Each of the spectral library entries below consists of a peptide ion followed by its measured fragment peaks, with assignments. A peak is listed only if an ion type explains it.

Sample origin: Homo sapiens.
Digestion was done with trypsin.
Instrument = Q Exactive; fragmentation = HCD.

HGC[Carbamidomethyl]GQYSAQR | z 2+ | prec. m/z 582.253
101.071|9 <immonium Q>
110.071|100 <immonium H>
112.087|3 <immonium R-NH3>
167.093|9 <a2>
175.119|14 <y1>
195.088|29 <b2>
374.215|3 <y3>
461.248|3 <y4>
624.306|3 <y5>
809.389|11 <y7>
969.412|14 <y8>
1026.434|25 <y9>
Match probability: 99%

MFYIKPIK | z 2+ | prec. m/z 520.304
84.081|54 <immonium K-NH3>
86.097|80 <immonium L/I>
104.053|48 <immonium M>
120.081|87 <immonium F>
129.102|100 <y1-H2O>
130.086|56 <y1-NH3>
136.075|39 <immonium Y>
147.112|98 <y1>
242.186|12 <y2-H2O>
251.120|80 <a2>
260.196|10 <y2>
279.117|20 <b2>
339.238|10 <y3-H2O>
357.248|57 <y3>
467.332|5 <y4-H2O>
485.344|14 <y4>
598.430|9 <y5>
761.488|5 <y6>
Match probability: 99%

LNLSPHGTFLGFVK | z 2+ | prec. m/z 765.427
110.072|21 <immonium H>
120.081|58 <immonium F>
129.102|37 <y1-H2O>
130.086|31 <y1-NH3>
147.113|41 <y1>
183.112|18 <int(LS-H2O)>
185.092|7 <int(SP)>
200.139|12 <a2>
201.123|12 <int(LS)>
207.124|6 <int(PH-CO)>
211.107|15 <b2-NH3>
228.134|100 <b2>
235.120|18 <int(PH)>
246.181|19 <y2>
315.166|9 <int(NLS)>
341.219|16 <b3>
410.240|6 <b4-H2O>
411.222|7 <b4-NH3>
450.274|12 <y4>
503.279|20 <y9++>
508.272|18 <b5-NH3>
542.800|7 <y10-H2O++>
551.804|11 <y10++>
563.354|7 <y5>
653.335|10 <int(PHGTFL)>
701.371|7 <b7-H2O>
794.451|9 <y7-NH3>
868.491|37 <y8>
1005.556|19 <y9>
1102.604|40 <y10>
1137.605|15 <b11>
1189.630|6 <y11>
Match probability: 99%